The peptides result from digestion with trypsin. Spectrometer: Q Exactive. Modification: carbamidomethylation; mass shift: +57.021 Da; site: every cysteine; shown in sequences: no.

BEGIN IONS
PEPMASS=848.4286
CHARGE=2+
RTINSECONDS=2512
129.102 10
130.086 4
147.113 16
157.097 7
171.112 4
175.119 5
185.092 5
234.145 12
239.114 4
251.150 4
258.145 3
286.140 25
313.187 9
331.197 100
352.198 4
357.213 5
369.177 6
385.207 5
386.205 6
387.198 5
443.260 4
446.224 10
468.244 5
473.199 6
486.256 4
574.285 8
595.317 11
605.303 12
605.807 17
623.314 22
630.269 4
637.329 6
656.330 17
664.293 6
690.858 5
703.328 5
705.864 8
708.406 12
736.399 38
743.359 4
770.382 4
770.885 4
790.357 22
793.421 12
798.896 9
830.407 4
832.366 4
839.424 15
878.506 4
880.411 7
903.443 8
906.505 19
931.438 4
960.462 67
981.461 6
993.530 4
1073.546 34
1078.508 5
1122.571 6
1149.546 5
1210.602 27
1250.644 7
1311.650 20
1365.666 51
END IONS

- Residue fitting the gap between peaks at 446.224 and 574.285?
  Subtraction gives 128.061, which matches the residue mass of glutamine (Q) (128.059).

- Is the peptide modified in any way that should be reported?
  None to report.

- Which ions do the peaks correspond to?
  147.11 -> y1; 234.15 -> y2; 331.20 -> y3; 446.22 -> y4; 574.29 -> y5; 703.33 -> y6; 790.36 -> y7; 903.44 -> y8; 960.46 -> y9; 1073.55 -> y10; 1210.60 -> y11; 605.81 -> y11^2+; 1311.65 -> y12; 656.33 -> y12^2+; 705.86 -> y13^2+; 770.38 -> y14^2+; 798.90 -> y15^2+; 157.10 -> b2; 286.14 -> b3; 385.21 -> b4; 486.26 -> b5; 623.31 -> b6; 736.40 -> b7; 793.42 -> b8; 906.51 -> b9; 993.53 -> b10; 1122.57 -> b11; 1250.64 -> b12; 1365.67 -> b13; 130.09 -> y1-17; 313.19 -> y3-18; 468.24 -> b5-18; 605.30 -> b6-18; 129.10 -> a2; 258.15 -> a3; 357.21 -> a4; 595.32 -> a6; 708.41 -> a7; 878.51 -> a9; 839.42 -> precursor-18^2+; 171.11 -> int(LG); 185.09 -> int(PS); 239.11 -> int(TH); 251.15 -> int(HL); 352.20 -> int(THL); 770.89 -> y14^2+ M+1

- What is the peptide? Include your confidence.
  1) VGEVTHLGISEQDPSK, probability 99%

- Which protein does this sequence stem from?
  MCE family protein (EHO51_13600, A0A3G8M6P8, Methylocystis rosea), residues 63 to 78; number of other genes with the same peptide: 1.